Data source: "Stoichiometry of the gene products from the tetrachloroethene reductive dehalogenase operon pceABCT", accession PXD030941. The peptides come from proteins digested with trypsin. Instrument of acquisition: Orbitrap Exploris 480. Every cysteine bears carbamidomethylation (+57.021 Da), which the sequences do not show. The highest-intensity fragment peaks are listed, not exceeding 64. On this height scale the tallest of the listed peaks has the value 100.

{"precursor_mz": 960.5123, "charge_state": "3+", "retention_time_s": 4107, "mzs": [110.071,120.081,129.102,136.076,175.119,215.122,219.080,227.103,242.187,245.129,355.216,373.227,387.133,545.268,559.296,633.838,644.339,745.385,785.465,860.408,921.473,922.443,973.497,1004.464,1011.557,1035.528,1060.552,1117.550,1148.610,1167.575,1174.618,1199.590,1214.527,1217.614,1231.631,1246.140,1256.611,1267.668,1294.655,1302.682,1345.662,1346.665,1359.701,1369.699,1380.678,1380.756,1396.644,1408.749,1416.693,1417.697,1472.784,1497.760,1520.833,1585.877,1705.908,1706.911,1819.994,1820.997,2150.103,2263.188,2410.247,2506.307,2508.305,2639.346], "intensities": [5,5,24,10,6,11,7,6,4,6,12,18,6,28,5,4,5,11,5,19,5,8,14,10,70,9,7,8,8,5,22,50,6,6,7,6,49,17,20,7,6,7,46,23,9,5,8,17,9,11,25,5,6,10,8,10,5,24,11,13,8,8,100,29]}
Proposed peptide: KLMPFIESNPHLLGQYPEILNQAAR [99%]
Mods: none; Elemental formula: C131H207N35O36S; Calculated monoisotopic mass: 2878.5164 Da; Precursor mass error: -0.5 ppm; Intensity explained: 36%; Bond coverage: 15 of 24; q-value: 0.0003; Neutral mass: 2878.515 Da; Order taken from the database: K1-L2, E7-N9, P10-H11, P17-E18, N21-A24
Identified fragments:
- y9, 1011.557
- y12, 1359.701
- y13, 1472.784
- y10, 1174.618
- b11, 1294.655
- b3, 373.227
- y20, 2263.188
- b3-18, 355.216
- y19, 2150.103
- b15 13C, 1706.911
- y14, 1585.877
- immonium Y, 136.076
- y21, 2410.247
- b15, 1705.908
- b9, 1060.552
- y11, 1302.682
- y1, 175.119
- b13, 1520.833
- y7, 785.465
- immonium F, 120.081
- y5, 559.296
- immonium H, 110.071
- y16, 1819.994
- b2, 242.187